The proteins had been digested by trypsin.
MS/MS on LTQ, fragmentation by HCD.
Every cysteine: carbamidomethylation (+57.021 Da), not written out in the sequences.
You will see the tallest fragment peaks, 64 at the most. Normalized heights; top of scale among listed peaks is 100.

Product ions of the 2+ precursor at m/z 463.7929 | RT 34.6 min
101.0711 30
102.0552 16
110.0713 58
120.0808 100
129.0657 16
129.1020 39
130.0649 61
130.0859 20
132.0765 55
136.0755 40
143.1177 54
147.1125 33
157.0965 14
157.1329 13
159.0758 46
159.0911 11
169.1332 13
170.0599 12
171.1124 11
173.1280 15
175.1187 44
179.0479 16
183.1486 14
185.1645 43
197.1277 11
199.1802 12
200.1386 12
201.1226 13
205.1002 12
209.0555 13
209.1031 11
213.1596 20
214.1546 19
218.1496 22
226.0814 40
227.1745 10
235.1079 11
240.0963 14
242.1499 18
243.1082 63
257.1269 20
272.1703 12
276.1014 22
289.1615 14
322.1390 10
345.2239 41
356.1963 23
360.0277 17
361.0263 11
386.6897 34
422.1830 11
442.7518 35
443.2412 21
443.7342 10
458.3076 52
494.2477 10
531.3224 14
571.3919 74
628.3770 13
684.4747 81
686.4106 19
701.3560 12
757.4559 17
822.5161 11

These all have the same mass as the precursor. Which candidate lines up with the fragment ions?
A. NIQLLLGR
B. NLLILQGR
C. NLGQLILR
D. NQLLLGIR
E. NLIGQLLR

The answer is D, NQLLLGIR.

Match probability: 99%
Annotation: 101.0711 = Imm-Q; 175.1187 = y1; 226.0814 = b2-NH3; 243.1082 = b2; 345.2239 = y3; 356.1963 = b3; 458.3076 = y4; 571.3919 = y5; 684.4747 = y6